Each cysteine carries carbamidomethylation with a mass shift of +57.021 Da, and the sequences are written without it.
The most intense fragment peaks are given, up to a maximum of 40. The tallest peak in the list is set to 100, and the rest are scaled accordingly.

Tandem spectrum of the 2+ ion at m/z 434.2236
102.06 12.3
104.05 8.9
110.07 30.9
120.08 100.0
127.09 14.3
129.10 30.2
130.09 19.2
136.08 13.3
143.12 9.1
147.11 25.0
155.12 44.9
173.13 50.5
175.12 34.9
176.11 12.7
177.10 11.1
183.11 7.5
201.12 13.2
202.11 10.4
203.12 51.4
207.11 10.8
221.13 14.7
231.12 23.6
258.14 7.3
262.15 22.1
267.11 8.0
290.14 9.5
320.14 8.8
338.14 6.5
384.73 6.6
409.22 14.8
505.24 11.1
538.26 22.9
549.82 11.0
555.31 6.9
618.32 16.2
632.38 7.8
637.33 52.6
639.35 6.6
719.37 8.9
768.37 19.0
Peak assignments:
175.12: y1
409.22: y3
538.26: y4
637.33: y5
768.37: y6
231.12: b2
203.12: a2
102.06: imm E
104.05: imm M
136.08: imm Y
Plausible peptides: {"VMVEAYR": 0.99}
Modifications: none | Mass error: +0.7 ppm | Share of listed intensity explained: 32% | Source protein: Golgin subfamily A member 3 (GOLGA3, Q08378) | Observed mass: 866.433 Da | Order not shown by the fragments: A5-Y6

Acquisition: This sample is of Homo sapiens origin. Conditions of this sample: material: tumor tissue; clinical group: adamantinomatous craniopharyngioma. Protein digestion was performed with trypsin. Setup: Q Exactive Plus, HCD.